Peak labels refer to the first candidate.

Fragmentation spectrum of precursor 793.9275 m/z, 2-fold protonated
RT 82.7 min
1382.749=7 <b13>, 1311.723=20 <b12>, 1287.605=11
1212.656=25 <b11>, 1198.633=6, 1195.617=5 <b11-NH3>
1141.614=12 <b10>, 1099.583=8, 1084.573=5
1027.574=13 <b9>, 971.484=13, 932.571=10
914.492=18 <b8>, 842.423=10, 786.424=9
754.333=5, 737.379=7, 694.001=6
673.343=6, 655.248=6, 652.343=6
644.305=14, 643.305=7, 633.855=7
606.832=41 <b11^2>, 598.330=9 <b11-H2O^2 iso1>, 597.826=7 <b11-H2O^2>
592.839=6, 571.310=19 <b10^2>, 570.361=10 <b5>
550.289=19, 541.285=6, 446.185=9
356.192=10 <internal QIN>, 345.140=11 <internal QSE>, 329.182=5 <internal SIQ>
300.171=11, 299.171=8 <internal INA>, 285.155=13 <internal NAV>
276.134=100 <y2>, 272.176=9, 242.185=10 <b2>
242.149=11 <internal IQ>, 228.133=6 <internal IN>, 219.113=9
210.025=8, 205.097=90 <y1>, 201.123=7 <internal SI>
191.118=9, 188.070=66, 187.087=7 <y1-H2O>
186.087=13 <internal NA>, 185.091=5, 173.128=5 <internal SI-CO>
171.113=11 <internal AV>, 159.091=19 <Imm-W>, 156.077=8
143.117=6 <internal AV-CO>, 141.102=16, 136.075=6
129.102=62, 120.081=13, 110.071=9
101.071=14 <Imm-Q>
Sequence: IKSIQSEQINAVAW
How sure: 0.99
Modifications: none
Molecular formula: C71H115N19O22
Calculated monoisotopic mass: 1585.8464 Da
Explained intensity: 57%
Backbone bonds with an ion: 8 of 13
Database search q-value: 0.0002
Source protein: Superkiller complex protein 3 (SKIC3, Q6PGP7)

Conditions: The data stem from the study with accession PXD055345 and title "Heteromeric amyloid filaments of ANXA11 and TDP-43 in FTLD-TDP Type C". Sample organism: Homo sapiens. The sample: material: prefrontal cortex, sarkosyl-insoluble filament extract; clinical group: FTLD-TDP type C; extract: sarkosyl-insoluble, chymotrypsin digest; fraction: 4. Digestion enzyme: chymotrypsin. Note that the data were acquired on Q Exactive Plus with HCD fragmentation.